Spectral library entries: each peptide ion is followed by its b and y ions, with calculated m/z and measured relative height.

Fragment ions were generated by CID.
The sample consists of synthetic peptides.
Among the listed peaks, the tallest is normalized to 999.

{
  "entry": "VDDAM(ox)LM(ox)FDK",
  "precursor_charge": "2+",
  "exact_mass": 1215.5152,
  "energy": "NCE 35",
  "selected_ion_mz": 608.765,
  "mzs": [215.103, 262.140, 330.130, 335.167, 401.167, 409.208, 444.204, 501.717, 548.202, 556.244, 559.231, 661.286, 669.328, 808.322, 816.363, 887.400, 955.390, 1002.427, 1070.417, 1117.454],
  "intensities": [165, 101, 241, 4, 104, 487, 33, 216, 156, 397, 999, 174, 531, 225, 452, 245, 84, 791, 187, 223],
  "assignment": ["b2", "y2", "b3", "y5 2+", "b4", "y3", "y7 2+", "y8 2+", "b5", "y4", "y9 2+", "b6", "y5", "b7", "y6", "y7", "b8", "y8", "b9", "y9"]
}

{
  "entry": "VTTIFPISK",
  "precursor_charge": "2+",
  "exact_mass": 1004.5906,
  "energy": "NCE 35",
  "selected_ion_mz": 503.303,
  "mzs": [147.113, 201.123, 234.145, 296.179, 302.171, 347.229, 352.721, 403.245, 415.255, 444.282, 453.768, 562.324, 591.350, 704.434, 772.460, 805.482, 859.492, 906.529],
  "intensities": [2, 283, 15, 3, 23, 3, 13, 244, 174, 166, 50, 80, 642, 198, 22, 999, 19, 52],
  "assignment": ["y1", "b2", "y2", "y5 2+", "b3", "y3", "y6 2+", "y7 2+", "b4", "y4", "y8 2+", "b5", "y5", "y6", "b7", "y7", "b8", "y8"]
}

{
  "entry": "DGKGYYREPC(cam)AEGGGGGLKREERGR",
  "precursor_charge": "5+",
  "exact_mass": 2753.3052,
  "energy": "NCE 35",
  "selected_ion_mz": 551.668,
  "mzs": [173.056, 173.100, 175.119, 194.624, 216.114, 232.140, 259.146, 261.121, 268.147, 301.151, 310.846, 348.540, 356.170, 358.172, 367.548, 386.555, 388.242, 401.718, 405.562, 420.704, 424.569, 433.193, 443.576, 465.765, 476.207, 485.225, 486.590, 495.214, 510.269, 514.221, 517.284, 521.235, 522.307, 533.228, 533.751, 563.613, 571.242, 579.329, 595.964, 607.839, 608.937, 613.767, 636.350, 638.978, 646.327, 649.285, 651.635, 664.861, 684.299, 691.012, 713.806, 729.382, 742.317, 745.366, 764.901, 770.828, 789.698, 799.339, 799.721, 802.428, 818.728, 827.849, 840.400, 841.731, 844.916, 856.360, 861.426, 880.433, 893.442, 957.964, 969.442, 976.950, 1100.628, 1117.546, 1226.526, 1227.588, 1271.693, 1291.636, 1297.563, 1320.146, 1426.606],
  "intensities": [6, 6, 25, 54, 3, 55, 576, 1, 11, 38, 8, 9, 4, 46, 20, 62, 22, 13, 84, 38, 156, 8, 527, 28, 74, 129, 222, 39, 282, 138, 713, 84, 128, 130, 130, 121, 21, 54, 461, 72, 16, 95, 189, 35, 140, 163, 50, 999, 40, 75, 147, 335, 82, 408, 222, 32, 27, 24, 24, 5, 19, 13, 15, 10, 33, 19, 5, 3, 11, 3, 103, 4, 1, 3, 1, 2, 1, 1, 3, 1, 1],
  "assignment": ["b2", "y4 3+", "y1", "y3 2+", "y5 3+", "y2", "y4 2+", "b5 2+", "y6 3+", "b3", "y7 3+", "y8 3+", "b9 3+", "b4", "y9 3+", "y10 3+", "y3", "y6 2+", "y11 3+", "b7 2+", "y12 3+", "b11 3+", "y13 3+", "y7 2+", "b12 3+", "b8 2+", "y14 3+", "b13 3+", "y15 3+", "b14 3+", "y4", "b5", "y8 2+", "b15 3+", "b9 2+", "y16 3+", "b17 3+", "y10 2+", "y17 3+", "y11 2+", "b18 3+", "b10 2+", "y12 2+", "y18 3+", "y5", "b11 2+", "b19 3+", "y13 2+", "b6", "y19 3+", "b12 2+", "y14 2+", "b13 2+", "y20 3+", "y15 2+", "b14 2+", "b22 3+", "b15 2+", "y21 3+", "y6", "y22 3+", "b16 2+", "b7", "b23 3+", "y16 2+", "b17 2+", "y23 3+", "y24 3+", "y17 2+", "y18 2+", "b8", "b19 2+", "y9", "y20 2+", "b10", "y22 2+", "y12", "y23 2+", "b11", "y24 2+", "b12"]
}

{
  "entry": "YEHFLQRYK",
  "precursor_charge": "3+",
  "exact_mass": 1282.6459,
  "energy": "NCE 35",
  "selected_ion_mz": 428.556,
  "mzs": [147.113, 215.590, 289.124, 293.113, 297.672, 310.176, 345.666, 354.214, 409.695, 430.172, 466.277, 487.746, 496.277, 560.799, 569.277, 577.241, 594.336, 690.325, 707.420, 818.383, 854.488, 974.484],
  "intensities": [35, 5, 17, 104, 9, 12, 10, 41, 36, 1, 27, 125, 999, 285, 49, 40, 81, 11, 54, 1, 22, 1],
  "assignment": ["y1", "b3 2+", "b4 2+", "b2", "y4 2+", "y2", "b5 2+", "y5 2+", "b6 2+", "b3", "y3", "b7 2+", "y7 2+", "y8 2+", "b8 2+", "b4", "y4", "b5", "y5", "b6", "y6", "b7"]
}

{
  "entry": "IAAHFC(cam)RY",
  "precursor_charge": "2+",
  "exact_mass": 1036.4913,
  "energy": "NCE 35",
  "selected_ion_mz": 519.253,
  "mzs": [182.081, 185.128, 256.166, 323.144, 338.182, 350.665, 391.674, 393.224, 427.192, 428.716, 462.711, 498.213, 540.293, 645.281, 700.324, 782.340, 853.377, 856.425, 924.414],
  "intensities": [4, 79, 32, 3, 48, 2, 826, 171, 999, 201, 576, 235, 80, 653, 30, 242, 227, 2, 41],
  "assignment": ["y1", "b2", "b3", "y4 2+", "y2", "b6 2+", "y5 2+", "b4", "y6 2+", "b7 2+", "y7 2+", "y3", "b5", "y4", "b6", "y5", "y6", "b7", "y7"]
}

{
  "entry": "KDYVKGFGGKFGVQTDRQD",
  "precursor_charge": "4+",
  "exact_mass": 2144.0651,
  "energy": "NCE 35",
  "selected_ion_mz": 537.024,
  "mzs": [204.100, 212.123, 231.131, 244.129, 262.103, 267.119, 280.153, 299.161, 317.643, 317.682, 318.168, 346.192, 381.672, 398.535, 407.193, 417.542, 418.204, 419.727, 428.896, 431.207, 448.237, 459.717, 461.919, 485.572, 504.605, 506.261, 533.231, 533.252, 547.278, 576.630, 580.301, 597.299, 614.330, 625.810, 628.664, 634.279, 634.356, 634.655, 642.840, 654.321, 691.377, 692.375, 727.855, 756.365, 756.404, 762.338, 820.413, 838.446, 861.406, 864.441, 895.467, 918.428, 942.492, 951.479, 952.489, 1006.521, 1065.496, 1080.584, 1193.591, 1227.652, 1250.612, 1307.634, 1383.742],
  "intensities": [3, 3, 14, 63, 19, 4, 9, 2, 45, 45, 45, 10, 28, 19, 18, 10, 121, 45, 8, 17, 21, 16, 209, 41, 136, 115, 1, 1, 155, 52, 100, 46, 55, 99, 134, 999, 999, 999, 12, 702, 25, 86, 187, 836, 836, 163, 115, 8, 21, 4, 3, 50, 5, 1, 12, 3, 29, 1, 1, 1, 2, 1, 1],
  "assignment": ["b3 2+", "b5 3+", "b6 3+", "b2", "y2", "y4 2+", "b7 3+", "b8 3+", "y5 2+", "b5 2+", "b9 3+", "b6 2+", "y6 2+", "y10 3+", "b3", "y11 3+", "y3", "b7 2+", "b12 3+", "y7 2+", "b8 2+", "y8 2+", "b13 3+", "y13 3+", "b14 3+", "b4", "y4", "y9 2+", "y15 3+", "b16 3+", "y16 3+", "y10 2+", "b11 2+", "y11 2+", "b17 3+", "y5", "b5", "y17 3+", "b12 2+", "y12 2+", "b6", "b13 2+", "y13 2+", "y14 2+", "b14 2+", "y6", "y15 2+", "b7", "y7", "b16 2+", "b8", "y8", "b17 2+", "y17 2+", "b9", "b18 2+", "y9", "b10", "y10", "b11", "y11", "y12", "b13"]
}

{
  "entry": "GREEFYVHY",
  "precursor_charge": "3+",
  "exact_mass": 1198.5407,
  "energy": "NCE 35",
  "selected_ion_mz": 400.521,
  "mzs": [160.074, 172.090, 182.081, 209.608, 214.130, 236.611, 291.140, 310.145, 319.140, 343.172, 364.674, 391.677, 418.208, 441.211, 472.215, 493.716, 509.741, 581.272, 619.283, 728.340, 782.347],
  "intensities": [1, 3, 37, 29, 36, 107, 566, 999, 61, 51, 241, 574, 752, 33, 279, 7, 56, 961, 259, 49, 13],
  "assignment": ["y2 2+", "b3 2+", "y1", "y3 2+", "b2", "b4 2+", "y4 2+", "b5 2+", "y2", "b3", "y5 2+", "b6 2+", "y3", "b7 2+", "b4", "y7 2+", "b8 2+", "y4", "b5", "y5", "b6"]
}

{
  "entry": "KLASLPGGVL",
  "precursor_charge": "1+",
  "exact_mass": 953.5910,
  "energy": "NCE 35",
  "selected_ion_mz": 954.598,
  "mzs": [288.192, 313.223, 345.213, 400.255, 442.266, 513.340, 555.350, 610.392, 642.382, 667.414, 713.419, 724.435, 823.504, 826.503],
  "intensities": [1, 16, 2, 10, 423, 631, 93, 28, 36, 52, 38, 101, 999, 63],
  "assignment": ["y3", "b3", "y4", "b4", "y5", "b5", "y6", "b6", "y7", "b7", "y8", "b8", "b9", "y9"]
}

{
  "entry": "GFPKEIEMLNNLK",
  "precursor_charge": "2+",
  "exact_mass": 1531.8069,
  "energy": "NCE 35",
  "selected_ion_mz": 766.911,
  "mzs": [260.197, 302.150, 374.240, 401.211, 430.245, 431.229, 466.731, 487.771, 488.283, 523.273, 552.292, 559.287, 580.294, 601.367, 616.339, 637.316, 664.866, 672.372, 693.858, 732.407, 738.400, 801.414, 861.450, 932.455, 974.534, 1045.539, 1103.577, 1159.582, 1231.672, 1273.625, 1328.724, 1386.709],
  "intensities": [6, 2, 9, 1, 5, 3, 2, 2, 47, 2, 1, 36, 4, 39, 24, 13, 999, 42, 26, 79, 14, 33, 89, 18, 102, 31, 134, 12, 18, 7, 22, 16],
  "assignment": ["y2", "b3", "y3", "b7 2+", "b4", "y7 2+", "b8 2+", "y8 2+", "y4", "b9 2+", "y9 2+", "b5", "b10 2+", "y5", "y10 2+", "b11 2+", "y11 2+", "b6", "b12 2+", "y6", "y12 2+", "b7", "y7", "b8", "y8", "b9", "y9", "b10", "y10", "b11", "y11", "b12"]
}

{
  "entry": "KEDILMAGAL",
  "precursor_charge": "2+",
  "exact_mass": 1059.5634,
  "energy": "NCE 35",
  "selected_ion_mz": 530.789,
  "mzs": [203.139, 258.145, 260.160, 300.174, 331.198, 365.694, 373.172, 401.212, 429.723, 462.238, 465.242, 486.256, 575.322, 599.340, 688.406, 730.380, 801.417, 803.433, 858.439, 929.476, 932.476],
  "intensities": [98, 18, 135, 25, 391, 3, 28, 40, 160, 439, 999, 430, 305, 488, 18, 644, 497, 21, 268, 848, 2],
  "assignment": ["y2", "b2", "y3", "b5 2+", "y4", "b6 2+", "b3", "b7 2+", "b8 2+", "y5", "b9 2+", "b4", "y6", "b5", "y7", "b6", "b7", "y8", "b8", "b9", "y9"]
}

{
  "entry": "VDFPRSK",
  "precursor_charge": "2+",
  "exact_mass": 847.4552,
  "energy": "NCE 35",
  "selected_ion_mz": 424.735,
  "mzs": [147.113, 215.103, 234.145, 244.153, 317.687, 362.171, 375.201, 390.246, 459.224, 487.299, 615.325, 634.367, 702.357, 749.394],
  "intensities": [3, 94, 4, 14, 999, 27, 111, 17, 2, 323, 5, 273, 11, 77],
  "assignment": ["y1", "b2", "y2", "y4 2+", "y5 2+", "b3", "y6 2+", "y3", "b4", "y4", "b5", "y5", "b6", "y6"]
}

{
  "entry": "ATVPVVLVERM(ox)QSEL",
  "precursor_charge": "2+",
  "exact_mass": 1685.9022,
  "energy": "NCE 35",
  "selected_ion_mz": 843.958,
  "mzs": [261.145, 272.160, 348.177, 369.213, 454.711, 468.282, 476.235, 504.245, 560.787, 567.350, 606.344, 610.321, 623.271, 670.374, 680.434, 708.382, 713.890, 757.916, 778.411, 779.372, 779.503, 808.440, 908.414, 908.545, 1007.483, 1064.646, 1120.567, 1211.682, 1219.635, 1318.703, 1339.740, 1415.756, 1426.772, 1514.825, 1555.815],
  "intensities": [9, 2, 44, 9, 3, 26, 38, 6, 8, 45, 24, 19, 107, 94, 49, 999, 172, 112, 311, 331, 331, 24, 377, 377, 313, 223, 306, 150, 145, 16, 187, 165, 81, 3, 2],
  "assignment": ["y2", "b3", "y3", "b4", "y7 2+", "b5", "y4", "y8 2+", "y9 2+", "b6", "b11 2+", "y10 2+", "y5", "b12 2+", "b7", "y12 2+", "b13 2+", "y13 2+", "b14 2+", "y6", "b8", "y14 2+", "y7", "b9", "y8", "b10", "y9", "b11", "y10", "y11", "b12", "y12", "b13", "y13", "b14"]
}